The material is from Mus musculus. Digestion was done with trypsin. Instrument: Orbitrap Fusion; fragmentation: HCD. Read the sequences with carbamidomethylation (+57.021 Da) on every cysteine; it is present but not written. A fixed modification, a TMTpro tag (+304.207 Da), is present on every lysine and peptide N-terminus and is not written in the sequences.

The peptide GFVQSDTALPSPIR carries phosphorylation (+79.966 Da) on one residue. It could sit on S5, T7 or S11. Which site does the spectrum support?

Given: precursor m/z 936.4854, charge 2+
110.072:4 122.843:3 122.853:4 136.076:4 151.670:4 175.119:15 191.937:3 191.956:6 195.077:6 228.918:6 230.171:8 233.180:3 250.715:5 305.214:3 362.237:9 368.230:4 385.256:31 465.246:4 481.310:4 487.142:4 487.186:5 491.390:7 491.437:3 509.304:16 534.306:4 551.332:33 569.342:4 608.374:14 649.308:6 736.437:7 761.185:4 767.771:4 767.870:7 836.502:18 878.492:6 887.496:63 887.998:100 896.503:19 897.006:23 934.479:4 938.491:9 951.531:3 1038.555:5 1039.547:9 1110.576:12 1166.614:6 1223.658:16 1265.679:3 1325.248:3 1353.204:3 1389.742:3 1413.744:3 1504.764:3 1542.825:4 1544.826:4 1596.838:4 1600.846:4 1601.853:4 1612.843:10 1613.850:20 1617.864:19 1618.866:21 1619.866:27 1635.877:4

Supporting ion data: b7 at 1039.547, b8 at 1110.576 and b9 at 1223.658. Fit: S11, not T7. b6 at 938.491, b8 at 1110.576 and b9 at 1223.658 can be explained by S11 but not by S5. S11 carries the modification: GFVQSDTALPS(ph)PIR.

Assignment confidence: 0.99
Marked peaks:
175.119  y1
305.214  whole tag
362.237  b1
368.230  y3-NH3
385.256  y3
481.310  a2
509.304  b2
551.332  y5-H3PO4
608.374  b3
649.308  y5
736.437  b4
836.502  y8-H3PO4
887.496  prec-H3PO4++
887.998  prec-H3PO4++ M+1
934.479  y8
938.491  b6
951.531  y9-H3PO4
1038.555  y10-H3PO4
1039.547  b7
1110.576  b8
1166.614  y11-H3PO4
1223.658  b9
1265.679  y12-H3PO4
1389.742  b11-H3PO4